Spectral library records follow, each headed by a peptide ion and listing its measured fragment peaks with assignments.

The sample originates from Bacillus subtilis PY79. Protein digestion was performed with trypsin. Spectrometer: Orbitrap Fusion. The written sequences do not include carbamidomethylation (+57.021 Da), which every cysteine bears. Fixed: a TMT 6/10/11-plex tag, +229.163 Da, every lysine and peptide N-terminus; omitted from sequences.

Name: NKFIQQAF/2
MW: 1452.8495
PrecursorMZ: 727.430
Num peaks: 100
101.071 22 Imm-Q
110.071 34
120.081 41 Imm-F
158.093 12
159.133 14
166.087 45 y1
175.119 32
176.160 39
178.233 14
188.160 37
230.171 287 cleaved tag
237.124 15 y2
240.099 20
246.157 12
248.182 112
259.266 999
298.152 12
311.136 18
315.179 12
315.261 44
337.243 49
343.255 30
344.214 38 b1
347.173 18 y3-H2O
351.240 81
361.241 15
367.230 14
376.277 63
424.279 14
459.321 12
467.320 176
480.824 18
481.317 199 b4++
489.258 21
506.320 13
516.349 13
523.351 13
529.262 17
537.349 12
543.347 27
556.286 520
586.866 16
605.261 19
607.277 13
619.377 15
620.284 145
628.381 11
630.898 15
649.334 24
662.421 25
673.478 27 a2
690.411 88
694.401 17
697.369 12
701.473 67 b2
705.964 47
718.930 18
719.422 12
775.500 42
793.468 16
803.495 68
820.545 319 a3
821.530 20
848.542 422 b3
893.527 14
903.557 13
931.553 75
933.631 34 a4
948.586 18
949.582 45
961.626 70 b4
965.511 20
978.655 78
1031.616 16
1042.592 25
1059.610 67
1061.695 183 a5
1068.669 14
1087.681 64
1089.684 511 b5
1102.654 14
1106.712 177
1130.646 25
1132.637 11
1139.535 18
1140.528 21
1189.749 166 a6
1200.722 28 b6-NH3
1217.745 277 b6
1235.599 24
1243.778 27
1252.788 47
1278.716 19
1279.710 26
1288.782 53 b7
1295.737 33
1296.731 61
1297.715 14
1306.793 21
1325.828 71
Assignment confidence: 99%

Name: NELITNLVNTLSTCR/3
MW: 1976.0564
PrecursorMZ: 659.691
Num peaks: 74
106.669 19
107.293 14
109.727 13
115.214 15
119.525 19
120.081 13
122.311 17
134.627 14
138.887 16
148.051 21
158.093 26 y1-NH3
165.650 21
170.003 26
171.077 30
175.119 71 y1
178.237 120
185.166 21
188.104 27 internal-TN-CO
197.129 23 internal-IT-H2O
198.088 63 internal-TN-H2O
200.140 40
215.140 27 internal-IT
216.098 161 internal-TN
222.301 25
230.171 49 cleaved tag
242.009 23
248.181 54
259.269 120
284.161 62
293.674 31
311.173 42 internal-ITN-H2O
318.125 65 y2-NH3
329.184 43 internal-ITN
335.151 55 y2
344.215 35 b1
350.217 67
383.228 30
391.736 69
400.740 38
409.136 26
419.173 42 y3-NH3
436.200 45 y3
445.262 67 a2
448.757 45
458.798 71
473.258 526 b2
496.387 28
506.203 48 y4-NH3
514.306 56
523.231 253 y4
558.348 56 a3
586.343 999 b3
636.316 214 y5
650.370 33
671.433 69 a4
699.427 717 b4
737.365 246 y6
782.464 233 b5-H2O
800.475 338 b5
833.397 155 y7-H2O
834.384 194 y7-NH3
851.408 953 y7
870.496 58
886.524 69 a6
896.505 130 b6-H2O
914.519 827 b6
932.457 88
934.453 49
937.111 44
949.531 41
950.475 295 y8
1027.600 237 b7
1126.673 49 b8
1244.609 56
Assignment confidence: 99%

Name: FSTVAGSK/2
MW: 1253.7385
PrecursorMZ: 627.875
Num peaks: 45
110.072 11
176.160 40
178.232 12
188.160 40
230.171 343 cleaved tag
248.181 49
259.263 999
315.265 11
349.245 76 a1
362.204 12
376.277 83 y1
377.240 89 b1
433.242 14
436.277 25 a2
445.299 10 y2-H2O
463.309 44 y2
464.272 75 b2
520.331 133 y3
521.293 22
537.325 40 a3
547.309 43 b3-H2O
565.320 142 b3
591.368 173 y4
620.364 12
636.394 47 a4
646.379 23 b4-H2O
664.389 121 b4
690.437 66 y5
720.390 15
735.426 93 b5
791.484 49 y6
792.448 47 b6
851.484 14 a7
860.503 12 y7-H2O
878.516 109 y7
879.487 20 b7
897.490 34
1025.584 72
1052.593 12
1067.602 16
1078.603 41
1096.617 479
1218.728 11
1236.739 29
1254.749 657 precursor
Assignment confidence: 99%

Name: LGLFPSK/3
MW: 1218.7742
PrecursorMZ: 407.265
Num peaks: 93
110.071 58
120.081 724 Imm-F
123.081 16
125.108 18
150.113 19
157.097 31
175.119 20
176.160 50
177.103 15
188.160 35
205.101 14
229.167 11
230.171 450 cleaved tag
235.083 12
247.197 15
248.181 174
258.088 17
259.274 999
259.672 10
265.123 17
288.196 11
299.179 11
313.244 11
314.210 11
315.260 120 a1
336.763 102
343.255 223 b1
349.164 17
350.269 21
350.761 25
351.146 13
353.280 15
356.287 23
372.282 47 a2
376.277 231 y1
389.194 11
394.254 26
399.273 15
399.295 11
400.277 970 b2
429.298 30
436.232 17
437.288 11
443.283 13
445.299 47 y2-H2O
448.312 15
451.275 28
453.281 34
456.340 17
462.307 17
463.310 676 y2
471.351 18
473.294 180
482.331 28
484.364 10
485.367 535 a3
499.346 25
500.349 49
506.320 13
513.362 611 b3
519.325 10
542.352 32 y3-H2O
545.309 12
557.370 16
559.436 105
560.363 440 y3
563.341 29
572.399 12
573.378 15
577.317 15
582.385 18
583.387 53
587.431 114
600.395 29
601.397 70
611.363 25
627.479 12
632.436 109 a4
637.401 14
645.425 12
655.371 14
655.488 16
656.427 16
660.431 61 b4
686.486 13
696.492 22
781.514 28
783.517 30
785.509 40
785.604 51
805.460 15
813.497 62
813.548 60
Assignment confidence: 98%

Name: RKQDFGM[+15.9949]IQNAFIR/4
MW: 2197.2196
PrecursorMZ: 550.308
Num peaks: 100
101.071 34 Imm-Q
110.071 84
120.081 64 Imm-F
136.076 29
158.093 31 y1-NH3
175.119 141 y1
176.160 20
178.236 18
188.160 24
202.175 12
220.186 32
230.171 181 cleaved tag
233.165 16
247.178 22
248.181 999
259.269 951
261.189 12
264.176 11
271.177 29 y2-NH3
288.204 32 y2
302.228 30
304.208 66
315.260 39
317.259 19
333.156 18 internal-NAF
343.255 42
344.239 12
346.218 23
360.234 12
362.250 139
376.276 78
404.262 29
405.359 54
418.247 14 y3-NH3
418.276 20
425.588 15
435.273 70 y3
447.268 27
476.318 34
506.310 92 y4
513.335 17
518.332 27
522.336 28
569.447 11
591.377 13
603.328 32 y5-NH3
612.394 18
620.354 212 y5
628.864 14
631.356 14
654.363 19
664.396 15
669.877 17
702.435 10
711.459 16
714.360 16
731.386 147 y6-NH3
744.444 13
748.413 96 y6
755.493 12
757.480 59
757.951 18
758.473 16
759.384 29
783.471 12
808.507 10
852.533 170
861.496 19 y7
914.631 64
941.579 67
969.590 90 b4-NH3
986.617 395 b4
1099.708 562
1100.358 41
1105.690 143 a5
1115.614 11
1133.686 29 b5
1162.717 86 a6
1173.682 123 b6-NH3
1190.708 492 b6
1245.752 423
1273.745 433 b7-CH4SO
1296.815 27
1332.817 45
1337.744 407 b7
1358.835 268
1386.829 43 b8-CH4SO
1403.853 42
1422.833 79 a8
1450.827 27 b8
1491.916 24
1509.984 54
1514.891 51 b9-CH4SO
1578.007 22
1579.010 67
1595.010 35
1597.023 163
1628.934 18 b10-CH4SO
1710.099 37
2117.212 64
Assignment confidence: 90%

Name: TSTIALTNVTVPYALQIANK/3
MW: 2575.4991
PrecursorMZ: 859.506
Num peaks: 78
110.072 47
120.081 18
136.076 31 Imm-Y
159.092 11
175.120 38
176.160 20
178.234 76
183.150 13
188.160 18
197.129 14
213.161 14
220.187 27
230.171 178 cleaved tag
233.129 31
248.182 419
259.270 605
261.124 32
264.176 30
286.152 10
297.156 16
315.178 14
315.260 25
332.162 54
343.255 22
376.277 83 y1
381.178 16
403.344 11
445.247 13
490.321 37 y2
519.300 34 b3
552.319 24
561.359 103 y3
573.305 10
601.863 12
602.857 44
616.353 13
632.384 77 b4
643.439 11
658.403 13
659.399 50
674.443 61 y4
701.947 12
703.422 181 b5
715.941 18
723.382 14
729.431 11
744.446 12
745.377 10
762.386 15
780.403 104
789.516 11
802.499 46 y5
816.504 77 b6
873.536 11
893.488 25
899.543 45 b7-H2O
902.559 129
916.590 13
917.555 70 b7
946.502 18
947.507 42
950.507 200
986.620 20 y7
1031.589 37 b8
1032.649 25
1049.577 145
1104.633 999
1130.660 33 b9
1148.643 102
1159.669 17
1175.709 40
1203.704 469
1214.705 23
1246.740 53 y9
1261.729 42
1288.792 61
1316.795 460
1429.872 163
Assignment confidence: 99%